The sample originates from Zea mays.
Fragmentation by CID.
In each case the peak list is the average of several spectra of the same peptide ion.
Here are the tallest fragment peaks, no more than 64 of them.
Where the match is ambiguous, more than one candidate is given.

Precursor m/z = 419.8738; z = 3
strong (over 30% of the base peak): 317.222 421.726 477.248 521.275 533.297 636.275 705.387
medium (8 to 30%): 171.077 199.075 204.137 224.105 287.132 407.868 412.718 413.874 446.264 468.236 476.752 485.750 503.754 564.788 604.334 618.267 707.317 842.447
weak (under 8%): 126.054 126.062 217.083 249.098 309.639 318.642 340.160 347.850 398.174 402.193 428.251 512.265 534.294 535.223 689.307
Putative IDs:
#1 ESAQHTASEIGK (0.99)
Modified residues: none; Theoretical neutral mass: 1256.5997 Da; Explained intensity: 80%; Cleavages seen: 10 of 11
Fragment matches: 204.14 = y2, 317.22 = y3, 446.26 = y4, 533.30 = y5, 604.33 = y6, 705.39 = y7, 842.45 = y8, 421.73 = y8(2+), 485.75 = y9(2+), 521.28 = y10(2+), 347.85 = y10(3+), 564.79 = y11(2+), 217.08 = b2, 428.25 = y4-18, 412.72 = y8-18(2+), 476.75 = y9-18(2+), 477.25 = y9-17(2+), 512.27 = y10-18(2+), 199.08 = b2-18, 398.17 = b4-18, 535.22 = b5-18, 636.28 = b6-18, 318.64 = b6-18(2+), 707.32 = b7-18, 413.87 = p-18(3+), 534.29 = y5 iso1